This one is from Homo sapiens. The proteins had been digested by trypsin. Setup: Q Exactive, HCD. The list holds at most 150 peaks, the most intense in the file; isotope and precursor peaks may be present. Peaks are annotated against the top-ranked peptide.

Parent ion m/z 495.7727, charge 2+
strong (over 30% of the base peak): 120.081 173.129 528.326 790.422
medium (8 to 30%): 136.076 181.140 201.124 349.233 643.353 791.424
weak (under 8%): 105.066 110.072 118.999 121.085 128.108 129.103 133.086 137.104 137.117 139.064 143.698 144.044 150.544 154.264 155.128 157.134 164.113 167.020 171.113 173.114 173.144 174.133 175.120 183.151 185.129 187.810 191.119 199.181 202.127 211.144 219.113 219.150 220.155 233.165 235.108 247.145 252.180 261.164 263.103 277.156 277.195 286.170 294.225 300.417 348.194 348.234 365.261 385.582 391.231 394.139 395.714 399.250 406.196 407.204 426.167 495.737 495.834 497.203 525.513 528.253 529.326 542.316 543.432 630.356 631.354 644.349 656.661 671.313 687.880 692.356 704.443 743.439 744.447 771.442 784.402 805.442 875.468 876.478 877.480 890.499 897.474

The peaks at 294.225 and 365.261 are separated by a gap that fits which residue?
The observed gap, 71.036, agrees with the residue mass of alanine (A), 71.037.

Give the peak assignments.
181.140,y1+ +R[+6.0201]
294.225,y2+ +L
365.261,y3+ +A
528.326,y4+ +Y
643.353,y5+ +D
790.422,y6+ +F
395.714,y6++
201.124,b2+ +SI
348.194,b3+ +F
164.113,y1-NH3+
277.195,y2-NH3+
348.234,y3-NH3+
173.129,a2+
157.134,internal AL-CO
185.129,internal AL
235.108,internal YA
263.103,internal FD
426.167,internal FDY
497.203,internal FDYA
120.081,immonium F
136.076,immonium Y
121.085,immonium F M+1
174.133,a2+ M+1
202.127,b2+ M+1
529.326,y4+ M+1
791.424,y6+ M+1

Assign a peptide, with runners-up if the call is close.
SIFDYALR[+6.0201], 99%

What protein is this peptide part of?
Phosphoinositide 3-kinase regulatory subunit 4 (PIK3R4, Q99570), residues 727 to 734.

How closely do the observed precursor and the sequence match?
Calc. m/z 495.7712, error +3.1 ppm.

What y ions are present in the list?
y1, y2, y3, y4, y5 and y6.